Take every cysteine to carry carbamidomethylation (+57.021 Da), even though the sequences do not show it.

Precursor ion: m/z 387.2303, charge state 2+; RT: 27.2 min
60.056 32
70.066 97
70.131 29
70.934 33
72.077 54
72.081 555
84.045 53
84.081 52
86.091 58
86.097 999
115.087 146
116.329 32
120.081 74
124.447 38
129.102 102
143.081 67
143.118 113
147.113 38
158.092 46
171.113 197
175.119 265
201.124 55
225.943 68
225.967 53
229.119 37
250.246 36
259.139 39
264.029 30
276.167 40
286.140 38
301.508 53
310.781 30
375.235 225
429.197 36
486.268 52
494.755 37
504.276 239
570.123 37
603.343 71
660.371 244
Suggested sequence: LGVEVTR
Probability correct: 99%
Modifications: none | Calculated monoisotopic mass: 772.4443 Da | Error: +2.3 ppm | Matched intensity: 73% | Backbone bonds with an ion: 6 of 6 | Neutral mass: 772.446 Da | Order taken from the database: none
Peak assignments: 72.081 immonium V | 84.045 immonium E-H2O | 86.097 immonium L/I | 143.118 a2 | 158.092 y1-NH3 | 171.113 b2 | 175.119 y1 | 201.124 int. VT | 229.119 int. VE | 259.139 y2-NH3 | 276.167 y2 | 286.140 int. GVE | 375.235 y3 | 486.268 y4-H2O | 504.276 y4 | 603.343 y5 | 660.371 y6

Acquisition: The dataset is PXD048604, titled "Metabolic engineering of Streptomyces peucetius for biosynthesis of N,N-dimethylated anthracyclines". Sample species: Streptomyces peucetius subsp. caesius. Proteins were cut into peptides with trypsin. Fragmentation was carried out by HCD, with Q Exactive HF as the instrument.